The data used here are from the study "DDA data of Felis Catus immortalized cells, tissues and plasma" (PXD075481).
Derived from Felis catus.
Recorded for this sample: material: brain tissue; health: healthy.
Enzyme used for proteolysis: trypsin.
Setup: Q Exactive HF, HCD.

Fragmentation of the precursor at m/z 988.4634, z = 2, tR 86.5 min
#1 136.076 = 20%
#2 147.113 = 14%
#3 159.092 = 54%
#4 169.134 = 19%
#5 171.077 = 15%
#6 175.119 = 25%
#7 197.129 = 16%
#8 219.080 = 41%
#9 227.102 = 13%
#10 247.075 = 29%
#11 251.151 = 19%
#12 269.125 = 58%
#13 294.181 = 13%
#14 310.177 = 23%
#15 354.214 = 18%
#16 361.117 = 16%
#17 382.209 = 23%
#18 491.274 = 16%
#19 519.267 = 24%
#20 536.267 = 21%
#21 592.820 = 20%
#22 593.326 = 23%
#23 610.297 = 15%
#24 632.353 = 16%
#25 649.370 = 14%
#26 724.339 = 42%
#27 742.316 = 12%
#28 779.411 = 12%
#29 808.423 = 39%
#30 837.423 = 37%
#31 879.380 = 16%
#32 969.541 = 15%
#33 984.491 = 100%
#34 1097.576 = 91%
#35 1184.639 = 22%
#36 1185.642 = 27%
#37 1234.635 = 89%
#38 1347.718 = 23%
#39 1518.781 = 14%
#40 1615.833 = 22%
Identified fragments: y1 (175.119); y5 (610.297); y6 (724.339); y7 (837.423); y8 (984.491); y9 (1097.576); y10 (1234.635); y11 (1347.718); y13 (1518.781); y14 (1615.833); y14^2 (808.423); b2 (247.075); b3 (361.117); b7 (742.316); b8 (879.380); a2 (219.080); internal LH (251.151); internal NPG (269.125); internal PGNL (382.209); internal PGNLH (519.267); internal PGNLHL (632.353); immonium Y (136.076)
Best hit: DMNPGNLHLFINAYNSR
P(correct): 0.99
Lower-ranked matches: none
Molecular formula: C86H130N26O26S; Error: -12.5 ppm; Backbone bonds with an ion: 11 of 16; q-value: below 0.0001; From protein: N-myc downstream-regulated gene 1 protein (NDRG1, A0ABI7WCY6); Location: 267-283; Protein's organism: Felis catus; Neutral mass: 1974.912 Da